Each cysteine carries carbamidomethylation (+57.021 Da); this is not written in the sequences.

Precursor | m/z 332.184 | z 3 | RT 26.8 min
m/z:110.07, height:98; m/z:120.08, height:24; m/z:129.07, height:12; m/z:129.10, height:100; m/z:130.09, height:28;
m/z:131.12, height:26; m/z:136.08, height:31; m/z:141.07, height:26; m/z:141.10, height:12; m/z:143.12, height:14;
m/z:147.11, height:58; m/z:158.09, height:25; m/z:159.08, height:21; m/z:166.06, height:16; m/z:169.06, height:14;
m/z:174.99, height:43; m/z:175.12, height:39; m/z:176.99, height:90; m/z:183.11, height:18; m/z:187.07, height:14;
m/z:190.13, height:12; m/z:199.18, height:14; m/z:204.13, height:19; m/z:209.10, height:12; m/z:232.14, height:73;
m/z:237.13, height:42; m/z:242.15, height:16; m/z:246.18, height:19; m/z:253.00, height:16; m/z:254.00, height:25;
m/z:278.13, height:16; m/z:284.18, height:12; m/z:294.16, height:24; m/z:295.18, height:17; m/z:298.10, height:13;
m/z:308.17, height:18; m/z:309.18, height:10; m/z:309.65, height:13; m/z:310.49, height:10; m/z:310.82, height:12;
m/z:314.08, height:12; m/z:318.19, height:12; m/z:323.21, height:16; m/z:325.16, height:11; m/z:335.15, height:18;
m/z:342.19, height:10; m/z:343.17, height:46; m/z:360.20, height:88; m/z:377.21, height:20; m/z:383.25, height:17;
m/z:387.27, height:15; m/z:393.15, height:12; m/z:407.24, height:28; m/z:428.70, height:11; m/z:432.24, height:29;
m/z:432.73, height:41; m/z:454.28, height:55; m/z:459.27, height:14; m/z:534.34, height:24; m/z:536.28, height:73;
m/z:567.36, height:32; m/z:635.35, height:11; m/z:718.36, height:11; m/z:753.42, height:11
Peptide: VHGLEVQGR (99%)
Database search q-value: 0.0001 | Neutral mass: 993.530 Da | Order taken from the database: V1-H2
Matched peaks: y1 (175.12); y2 (232.14); y3 (360.20); y4 (459.27); b2 (237.13); b3 (294.16); b4 (407.24); b5 (536.28); b6 (635.35); y1-NH3 (158.09); y3-H2O (342.19); y3-NH3 (343.17); int(HGL) (308.17); imm. H (110.07)

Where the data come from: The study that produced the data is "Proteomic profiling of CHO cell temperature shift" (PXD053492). Material from Cricetulus griseus was analysed. Sample conditions: strain: CHO-K1 (monoclonal antibody producing); material: cells; medium: SFM-II; treatment: 37 °C (no shift). Cleaved with trypsin. Instrument = Orbitrap Eclipse; fragmentation = HCD.